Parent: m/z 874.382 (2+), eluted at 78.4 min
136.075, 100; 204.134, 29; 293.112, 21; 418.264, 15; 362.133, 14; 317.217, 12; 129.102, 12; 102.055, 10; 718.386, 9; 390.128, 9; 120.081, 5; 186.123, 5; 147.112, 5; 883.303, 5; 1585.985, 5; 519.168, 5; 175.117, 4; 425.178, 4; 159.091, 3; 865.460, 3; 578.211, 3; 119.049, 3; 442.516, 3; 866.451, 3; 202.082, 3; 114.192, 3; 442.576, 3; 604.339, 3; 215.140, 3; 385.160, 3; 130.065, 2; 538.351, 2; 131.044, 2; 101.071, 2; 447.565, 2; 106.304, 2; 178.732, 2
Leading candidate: [-17.0265]-QDYESNYFNWTLGK [confident]
Mods: cyclisation to pyroglutamate on the N-terminus | Elemental formula: C81H106N18O26 | Calculated mass: 1746.7526 Da | Bonds covered: 9 of 13 | Observed mass: 1746.749 Da | Order taken from the database: Q1-Y3, S5-Y7
Peaks accounted for: 101.071 is Imm-Q, 102.055 is Imm-E, 120.081 is Imm-F, 129.102 is y1-H2O, 136.075 is Imm-Y, 147.112 is y1, 159.091 is Imm-W, 186.123 is y2-H2O, 202.082 is internal SN, 204.134 is y2, 215.140 is internal TL, 293.112 is internal YE, 317.217 is y3, 362.133 is a3, 390.128 is b3, 418.264 is y4, 425.178 is internal NYF, 519.168 is b4, 604.339 is y5, 718.386 is y6, 865.460 is y7, 883.303 is b7

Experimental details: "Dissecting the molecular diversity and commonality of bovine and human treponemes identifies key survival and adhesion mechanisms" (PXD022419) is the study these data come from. The sample: material: cell pellet. The proteins had been digested by trypsin. The instrument used was Q Exactive.